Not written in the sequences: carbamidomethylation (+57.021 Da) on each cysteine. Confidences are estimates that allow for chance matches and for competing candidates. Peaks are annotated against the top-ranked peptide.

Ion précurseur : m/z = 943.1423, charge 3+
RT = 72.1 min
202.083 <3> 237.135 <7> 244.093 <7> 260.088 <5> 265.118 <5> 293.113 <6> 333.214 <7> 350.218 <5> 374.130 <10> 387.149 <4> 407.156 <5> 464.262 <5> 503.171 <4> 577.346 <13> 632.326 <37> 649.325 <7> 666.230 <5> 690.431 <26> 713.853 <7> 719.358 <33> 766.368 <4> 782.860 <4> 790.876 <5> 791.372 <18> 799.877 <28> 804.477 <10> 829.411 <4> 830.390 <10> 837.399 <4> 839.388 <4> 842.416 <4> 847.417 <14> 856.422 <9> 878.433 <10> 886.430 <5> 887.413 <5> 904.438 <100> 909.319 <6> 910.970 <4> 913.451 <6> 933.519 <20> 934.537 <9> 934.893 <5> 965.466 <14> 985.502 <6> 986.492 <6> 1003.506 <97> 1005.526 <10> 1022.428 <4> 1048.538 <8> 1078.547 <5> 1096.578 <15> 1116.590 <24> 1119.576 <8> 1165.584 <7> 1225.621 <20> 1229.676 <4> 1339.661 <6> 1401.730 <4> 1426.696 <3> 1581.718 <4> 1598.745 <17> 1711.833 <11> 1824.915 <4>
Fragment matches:
y_3+: 333.21
y_6+: 632.33
y_7+: 719.36
y_8+: 847.42
y_9+: 904.44
y_10+: 1003.51
y_11+: 1116.59
y_12+: 1229.68
y_14+: 1401.73
b_2+: 237.14
b_3+: 350.22
b_4+: 464.26
b_5+: 577.35
b_6+: 690.43
b_7+: 804.48
b_8+: 933.52
b_9+: 1096.58
b_10+: 1225.62
b_11+: 1339.66
b_12+: 1426.70
b_12++: 713.85
b_14+: 1598.75
b_14++: 799.88
b_15+: 1711.83
b_15++: 856.42
b_16+: 1824.92
y_8-H2O+: 829.41
y_8-NH3+: 830.39
y_9-H2O+: 886.43
y_9-NH3+: 887.41
y_10-H2O+: 985.50
b_14-NH3+: 1581.72
b_14-H2O++: 790.88
internal-NS: 202.08
internal-NE: 244.09
internal-SGD: 260.09
internal-EY-CO: 265.12
internal-EY: 293.11
internal-NSGD: 374.13
internal-SPSD: 387.15
internal-NEY: 407.16
Putative peptide: VHLNLINEYENSGDLIVGQSPSDSVK - near certain, 99%
Modified residues: none | Chemical formula: C122H195N33O44 | Calculated mass: 2826.4036 Da | Precursor error: +0.5 ppm | Share of listed intensity explained: 80% | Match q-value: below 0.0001 | Species: Ectocarpus siliculosus | Precursor neutral mass: 2826.405 Da | Residues whose order the peaks leave open: V1-H2, G13-D14, P21-D23, S24-K26

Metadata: Sampled organism(s): Ectocarpus siliculosus. The sample: strain: Ec32; material: histones from isolated nuclei; extract: acid-extracted histones, SDS-PAGE gel band, protease digest. For digestion, trypsin was used. The instrument in this experiment was Q Exactive HF-X; ions were fragmented by HCD.